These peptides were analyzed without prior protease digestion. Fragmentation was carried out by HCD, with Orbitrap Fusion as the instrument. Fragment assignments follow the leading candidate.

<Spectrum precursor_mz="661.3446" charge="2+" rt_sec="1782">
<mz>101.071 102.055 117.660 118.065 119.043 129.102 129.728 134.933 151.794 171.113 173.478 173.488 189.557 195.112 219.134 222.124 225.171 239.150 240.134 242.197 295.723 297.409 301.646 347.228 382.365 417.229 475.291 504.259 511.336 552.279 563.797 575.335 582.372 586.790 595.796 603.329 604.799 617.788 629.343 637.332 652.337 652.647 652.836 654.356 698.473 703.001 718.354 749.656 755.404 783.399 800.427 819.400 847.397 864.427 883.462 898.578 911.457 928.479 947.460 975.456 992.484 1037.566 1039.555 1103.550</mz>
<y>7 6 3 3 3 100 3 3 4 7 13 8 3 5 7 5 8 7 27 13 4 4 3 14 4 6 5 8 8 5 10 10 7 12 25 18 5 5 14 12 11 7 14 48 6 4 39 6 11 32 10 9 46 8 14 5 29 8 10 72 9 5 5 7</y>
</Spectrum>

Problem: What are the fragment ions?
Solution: 219.134 = y2, 347.228 = y3, 475.291 = y4, 417.229 = b3, 504.259 = b4, 603.329 = b5, 718.354 = b6, 847.397 = b7, 975.456 = b8, 1103.550 = b9, 552.279 = b9^2+, 595.796 = b10^2+, 654.356 = b6-CH4SO, 783.399 = b7-CH4SO, 911.457 = b8-CH4SO, 1039.555 = b9-CH4SO, 586.790 = b10-H2O^2+, 242.197 = a2, 575.335 = a5, 819.400 = a7, 947.460 = a8, 629.343 = precursor-CH4SO^2+, 652.337 = precursor-H2O^2+, 101.071 = immonium Q, 102.055 = immonium E, 652.836 = precursor-H2O^2+ iso1

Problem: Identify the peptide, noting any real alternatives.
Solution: RIM(ox)SVDEQKSL
Reliability: confident, 99%

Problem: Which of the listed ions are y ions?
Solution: y2, y3 and y4.

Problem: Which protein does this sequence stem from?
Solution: Paraneoplastic antigen Ma2 (PNMA2, Q9UL42), residues 11 to 21.